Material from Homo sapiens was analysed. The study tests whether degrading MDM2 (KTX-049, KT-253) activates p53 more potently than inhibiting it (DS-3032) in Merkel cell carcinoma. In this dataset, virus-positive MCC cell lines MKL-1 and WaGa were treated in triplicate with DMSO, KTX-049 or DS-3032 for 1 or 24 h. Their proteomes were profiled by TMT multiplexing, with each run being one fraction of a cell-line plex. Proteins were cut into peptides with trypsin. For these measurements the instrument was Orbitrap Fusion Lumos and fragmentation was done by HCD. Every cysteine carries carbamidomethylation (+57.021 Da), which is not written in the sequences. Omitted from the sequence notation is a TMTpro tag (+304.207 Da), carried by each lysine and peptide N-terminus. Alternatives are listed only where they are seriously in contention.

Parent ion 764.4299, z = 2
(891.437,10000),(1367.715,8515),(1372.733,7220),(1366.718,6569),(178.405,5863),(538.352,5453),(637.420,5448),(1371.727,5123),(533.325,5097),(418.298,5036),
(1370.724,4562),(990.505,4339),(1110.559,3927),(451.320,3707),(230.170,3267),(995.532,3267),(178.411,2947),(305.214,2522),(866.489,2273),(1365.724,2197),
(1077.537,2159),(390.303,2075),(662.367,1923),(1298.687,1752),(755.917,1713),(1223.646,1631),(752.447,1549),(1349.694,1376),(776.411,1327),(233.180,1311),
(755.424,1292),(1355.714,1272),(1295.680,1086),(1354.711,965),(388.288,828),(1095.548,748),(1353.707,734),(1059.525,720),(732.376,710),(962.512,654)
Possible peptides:
1) IDENDVSK (prob. 99%)
Modifications: only the fixed ones
Precursor error: +1.0 ppm
Matched intensity: 52%
Bonds covered: 7 of 7
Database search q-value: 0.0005
Source protein: Mediator of RNA polymerase II transcription subunit 14 (MED14, O60244)
Location: 361-368
Taxon: Homo sapiens
Measured neutral mass: 1526.845 Da
Order not shown by the fragments: none
Fragment annotation: 451.320 y1 | 538.352 y2 | 637.420 y3 | 752.447 y4 | 866.489 y5 | 995.532 y6 | 1110.559 y7 | 418.298 b1 | 533.325 b2 | 662.367 b3 | 776.411 b4 | 891.437 b5 | 990.505 b6 | 1077.537 b7 | 1059.525 b7-H2O | 390.303 a1 | 962.512 a6 | 755.424 precursor-H2O++ | 755.917 precursor-NH3++ | 305.214 whole tag